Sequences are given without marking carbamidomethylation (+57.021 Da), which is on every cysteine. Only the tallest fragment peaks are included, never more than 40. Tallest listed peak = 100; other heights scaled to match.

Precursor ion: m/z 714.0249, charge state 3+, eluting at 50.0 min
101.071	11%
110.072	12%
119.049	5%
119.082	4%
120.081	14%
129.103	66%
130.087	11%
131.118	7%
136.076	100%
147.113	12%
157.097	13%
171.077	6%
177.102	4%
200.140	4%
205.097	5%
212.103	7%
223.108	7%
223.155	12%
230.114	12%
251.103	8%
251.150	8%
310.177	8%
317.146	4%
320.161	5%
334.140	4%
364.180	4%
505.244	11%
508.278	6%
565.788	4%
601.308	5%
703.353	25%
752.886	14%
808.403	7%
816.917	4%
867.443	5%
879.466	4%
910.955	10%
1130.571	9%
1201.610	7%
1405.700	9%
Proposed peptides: {"GVYSTQVGFAGGHTRNPTYK": "99%"}
Formula: C95H142N28O29 | Calculated monoisotopic mass: 2139.0498 Da | Precursor error: +1.5 ppm | Share of listed intensity explained: 86% | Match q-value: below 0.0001 | Protein: Mitochondrial peptide methionine sulfoxide reductase (Msra, Q9D6Y7) | Residues: 85-104 | Taxon: Mus musculus | Precursor neutral mass: 2139.053 Da
Peaks accounted for: {"147.113": "y1", "310.177": "y2", "508.278": "y4", "879.466": "y7", "1130.571": "y10", "565.788": "y10^2", "1201.610": "y11", "601.308": "y11^2", "1405.700": "y13", "703.353": "y13^2", "752.886": "y14^2", "816.917": "y15^2", "867.443": "y16^2", "910.955": "y17^2", "157.097": "b2", "320.161": "b3", "130.087": "y1-NH3", "808.403": "y15-NH3^2", "129.103": "a2", "177.102": "int(GF-CO)", "205.097": "int(GF)", "212.103": "int(NP)", "223.108": "int(YS-CO)", "230.114": "int(TQ)", "251.103": "int(YS)", "317.146": "int(STQ)", "101.071": "Q immonium", "110.072": "H immonium", "120.081": "F immonium", "136.076": "Y immonium"}

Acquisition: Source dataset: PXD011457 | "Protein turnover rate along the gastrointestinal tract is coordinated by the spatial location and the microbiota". Taxon: Mus musculus. Sample details: fraction: SAX fraction pH 11. Peptides were generated by digestion with trypsin. Peptide fragmentation: HCD.